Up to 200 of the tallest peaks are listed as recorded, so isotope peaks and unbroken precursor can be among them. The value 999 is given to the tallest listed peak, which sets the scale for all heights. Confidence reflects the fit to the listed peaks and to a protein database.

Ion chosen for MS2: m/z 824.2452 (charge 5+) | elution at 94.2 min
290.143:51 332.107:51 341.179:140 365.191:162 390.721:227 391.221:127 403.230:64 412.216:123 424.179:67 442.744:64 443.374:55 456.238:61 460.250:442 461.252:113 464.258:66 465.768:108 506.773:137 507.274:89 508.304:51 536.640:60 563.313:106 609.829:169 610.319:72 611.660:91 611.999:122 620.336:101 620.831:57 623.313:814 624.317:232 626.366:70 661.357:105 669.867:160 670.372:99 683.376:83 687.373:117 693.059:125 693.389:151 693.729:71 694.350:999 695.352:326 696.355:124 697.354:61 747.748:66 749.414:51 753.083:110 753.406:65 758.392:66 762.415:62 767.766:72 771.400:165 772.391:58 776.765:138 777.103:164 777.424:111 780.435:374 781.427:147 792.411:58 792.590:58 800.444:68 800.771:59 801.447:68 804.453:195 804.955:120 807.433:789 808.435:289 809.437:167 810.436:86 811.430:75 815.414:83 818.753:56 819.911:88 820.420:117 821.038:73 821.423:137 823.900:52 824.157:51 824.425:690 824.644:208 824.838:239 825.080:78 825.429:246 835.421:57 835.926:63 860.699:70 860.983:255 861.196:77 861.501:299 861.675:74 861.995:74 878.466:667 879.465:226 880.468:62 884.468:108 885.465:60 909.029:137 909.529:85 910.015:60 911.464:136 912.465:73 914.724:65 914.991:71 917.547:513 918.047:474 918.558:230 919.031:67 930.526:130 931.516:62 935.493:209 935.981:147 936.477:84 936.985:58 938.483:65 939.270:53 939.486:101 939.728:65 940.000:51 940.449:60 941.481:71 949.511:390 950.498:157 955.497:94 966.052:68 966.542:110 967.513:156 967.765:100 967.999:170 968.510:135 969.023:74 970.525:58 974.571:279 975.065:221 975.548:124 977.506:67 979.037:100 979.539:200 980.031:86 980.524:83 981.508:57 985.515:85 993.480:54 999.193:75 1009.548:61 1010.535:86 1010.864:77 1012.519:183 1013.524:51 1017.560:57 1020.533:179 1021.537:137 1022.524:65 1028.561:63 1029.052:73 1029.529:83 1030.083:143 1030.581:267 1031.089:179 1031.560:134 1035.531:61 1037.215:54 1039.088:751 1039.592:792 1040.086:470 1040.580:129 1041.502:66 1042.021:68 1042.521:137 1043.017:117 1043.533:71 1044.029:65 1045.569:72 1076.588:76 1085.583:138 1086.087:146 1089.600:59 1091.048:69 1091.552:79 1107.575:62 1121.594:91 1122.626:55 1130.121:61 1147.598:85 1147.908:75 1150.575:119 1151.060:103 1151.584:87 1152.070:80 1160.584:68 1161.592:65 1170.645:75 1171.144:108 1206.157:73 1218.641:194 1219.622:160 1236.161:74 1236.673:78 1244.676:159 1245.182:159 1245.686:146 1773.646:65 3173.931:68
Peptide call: NHLVTLPEAIHFLTEIEVLDVRENPNLVMPPKPADR (85%)
Molecular formula: C185H298N50O54S
Theoretical neutral mass: 4116.1830 Da
Precursor error: +1.6 ppm
Intensity explained: 10%
Bond coverage: 10 of 35
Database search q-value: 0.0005
Protein: Protein flightless-1 homolog (FLII, Q13045)
Residues: 350-385
Taxon: Homo sapiens
Stretches of unproven order: N1-L3, T5-I16, E17-L19, V21-L27, P31-A34, D35-R36
Fragment annotation: y2 +DR at 290.14 | y6 at 683.38 | y7 +P at 780.44 | y7^2 at 390.72 | y8 +M at 911.46 | y8^2 at 456.24 | y9 +V at 1010.54 | y16^3 at 611.66 | y32^3 at 1218.64 | b3 +NHL at 365.19 | b4 +V at 464.26 | b16^2 at 914.99 | b19^2 +EVL at 1085.58 | b20^3 +D at 762.42 | y11-18^2 at 610.32 | y18-17^2 at 1022.52 | b6-17 at 661.36 | b17-18^2 at 970.53 | b18-17^2 at 1020.53 | b19-18^2 at 1076.59 | y7^2 13C at 391.22 | y16^3 13C at 612.00 | y8 13C at 912.47 | b19^2 13C at 1086.09
Probably mixed in: QATKDAGVIAGLNVLRIINEPTAAAIAYGLDR (4+, m/z 824.46): y3 at 403.23 | y4 at 460.25 | y5 at 623.31 | y6 at 694.35 | y7 at 807.43 | y8 at 878.47

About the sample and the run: The biological source of the sample is Homo sapiens. Protein cleavage by trypsin. Recorded with HCD fragmentation (instrument: Q Exactive HF-X).